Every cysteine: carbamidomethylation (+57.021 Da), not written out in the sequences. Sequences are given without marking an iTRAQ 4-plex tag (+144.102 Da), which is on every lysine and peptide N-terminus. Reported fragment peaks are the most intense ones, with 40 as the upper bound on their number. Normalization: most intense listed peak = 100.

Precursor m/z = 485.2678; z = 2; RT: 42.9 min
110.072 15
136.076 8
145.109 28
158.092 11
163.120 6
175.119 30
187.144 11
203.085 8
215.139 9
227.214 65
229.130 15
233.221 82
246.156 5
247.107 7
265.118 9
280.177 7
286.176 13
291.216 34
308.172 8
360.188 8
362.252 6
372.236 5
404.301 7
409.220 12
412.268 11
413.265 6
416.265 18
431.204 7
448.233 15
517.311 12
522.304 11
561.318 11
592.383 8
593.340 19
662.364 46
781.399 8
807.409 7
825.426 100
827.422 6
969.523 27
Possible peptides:
- YTIAMAR	very high
PTMs: only the fixed ones
Formula: C40[13C]3H72N11[15N]O11S
Error: -2.6 ppm
Order not shown by the fragments: none
Annotated peaks: [(136.076, "imm(Y)"), (145.109, "whole tag"), (158.092, "y1-NH3"), (175.119, "y1"), (229.130, "y2-NH3"), (246.156, "y2"), (280.177, "a1"), (286.176, "internal TIA"), (308.172, "b1"), (409.220, "b2"), (431.204, "y4-NH3"), (448.233, "y4"), (522.304, "b3"), (561.318, "y5"), (593.340, "b4"), (662.364, "y6"), (969.523, "parent")]

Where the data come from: The sample was taken from Neisseria gonorrhoeae. Experimental condition: material: cells; medium: GC agar; time: 20 h growth; extract: whole-cell lysate, tryptic peptides; itraq channels: reference strain ATCC 49226 (114) and three cephalosporin-resistant clinical isolates (115, 116, 117). The protease here was trypsin. Instrument: Q Exactive.